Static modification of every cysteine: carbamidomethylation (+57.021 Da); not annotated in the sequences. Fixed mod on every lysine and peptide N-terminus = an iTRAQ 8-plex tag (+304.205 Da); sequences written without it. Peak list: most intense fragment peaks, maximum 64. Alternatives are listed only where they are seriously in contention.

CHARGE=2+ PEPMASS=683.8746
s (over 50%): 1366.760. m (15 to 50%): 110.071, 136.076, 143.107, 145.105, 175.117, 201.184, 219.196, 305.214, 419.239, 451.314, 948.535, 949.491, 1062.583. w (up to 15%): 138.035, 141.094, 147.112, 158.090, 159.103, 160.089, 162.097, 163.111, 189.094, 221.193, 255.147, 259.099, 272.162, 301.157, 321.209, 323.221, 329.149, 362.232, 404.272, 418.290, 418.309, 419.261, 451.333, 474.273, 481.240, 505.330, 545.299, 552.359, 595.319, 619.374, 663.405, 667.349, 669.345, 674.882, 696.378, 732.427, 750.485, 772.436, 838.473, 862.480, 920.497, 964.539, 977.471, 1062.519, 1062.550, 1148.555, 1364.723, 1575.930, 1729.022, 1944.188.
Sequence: LSASAVDFPR 0.98
Formula: C54[13C]7H99N16[15N]O18 | Calculated monoisotopic mass: 1365.7559 Da | Error: -15.6 ppm | Bond coverage: 5 of 9 | Protein match: carotenoid 9,10-dioxygenase (Ahy_B08g089822, A0A444XYY6) | Position in protein: 372-381 | Species: Arachis hypogaea
Fragment ions: 158.09 y(1)-NH3, 175.12 y(1), 255.15 y(2)-NH3, 305.21 tag ion, 418.29 b(1), 419.24 y(3), 505.33 b(2), 663.41 b(4), 674.88 precursor-H2O++, 948.54 b(7), 949.49 y(9), 1366.76 precursor

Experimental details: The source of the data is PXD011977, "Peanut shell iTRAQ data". Origin (species): Arachis hypogaea. The sample: run type: fraction series; material: shell; extract: high-pH reversed-phase peptide fraction; itraq channels: mixed treatment conditions. The digestion used trypsin. MS instrument: TripleTOF 5600.